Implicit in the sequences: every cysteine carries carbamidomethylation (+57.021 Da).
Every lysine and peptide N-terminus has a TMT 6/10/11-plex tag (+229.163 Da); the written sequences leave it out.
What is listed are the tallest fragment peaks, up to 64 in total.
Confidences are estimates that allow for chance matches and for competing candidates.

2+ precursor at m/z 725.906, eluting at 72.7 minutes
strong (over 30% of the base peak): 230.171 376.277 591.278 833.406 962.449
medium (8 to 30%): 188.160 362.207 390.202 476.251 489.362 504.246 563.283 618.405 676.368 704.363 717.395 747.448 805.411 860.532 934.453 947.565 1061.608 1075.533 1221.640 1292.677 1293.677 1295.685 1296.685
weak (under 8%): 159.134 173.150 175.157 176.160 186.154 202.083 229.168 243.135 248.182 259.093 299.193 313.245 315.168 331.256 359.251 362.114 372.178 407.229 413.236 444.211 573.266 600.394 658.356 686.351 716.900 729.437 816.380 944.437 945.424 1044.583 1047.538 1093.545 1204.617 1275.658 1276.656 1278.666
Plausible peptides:
1. CNSLEEIK (99%)
Calculated mass: 1449.7903 Da
Intensity explained: 80%
Bond coverage: 7 of 7
From protein: Spectrin alpha chain, non-erythrocytic 1 (Sptan1, P16546)
Protein positions: 2120-2127
Protein's organism: Mus musculus
Observed mass: 1449.797 Da
Identified fragments: 202.083 (int(NS)) | 230.171 (cleaved tag) | 243.135 (int(LE)) | 259.093 (int(EE)) | 315.168 (int(NSL)) | 359.251 (y1-NH3) | 362.207 (a1) | 372.178 (int(LEE)) | 376.277 (y1) | 390.202 (b1) | 444.211 (int(NSLE)) | 476.251 (a2) | 489.362 (y2) | 504.246 (b2) | 563.283 (a3) | 573.266 (b3-H2O) | 591.278 (b3) | 600.394 (y3-H2O) | 618.405 (y3) | 676.368 (a4) | 686.351 (b4-H2O) | 704.363 (b4) | 716.900 (p-H2O²⁺) | 717.395 (p-NH3²⁺) | 729.437 (y4-H2O) | 747.448 (y4) | 805.411 (a5) | 816.380 (b5-NH3) | 833.406 (b5) | 860.532 (y5) | 934.453 (a6) | 944.437 (b6-H2O) | 945.424 (b6-NH3) | 947.565 (y6) | 962.449 (b6) | 1044.583 (y7-NH3) | 1047.538 (a7) | 1061.608 (y7) | 1075.533 (b7)

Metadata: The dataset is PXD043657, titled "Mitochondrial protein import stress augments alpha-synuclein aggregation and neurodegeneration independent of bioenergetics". Sample: Mus musculus. Recorded for this sample: material: spinal cord, Triton X-100 insoluble fraction; extract: 0.5% Triton X-100 insoluble fraction. Proteolysis was carried out with trypsin. What were the spectra measured on? Orbitrap Fusion Lumos.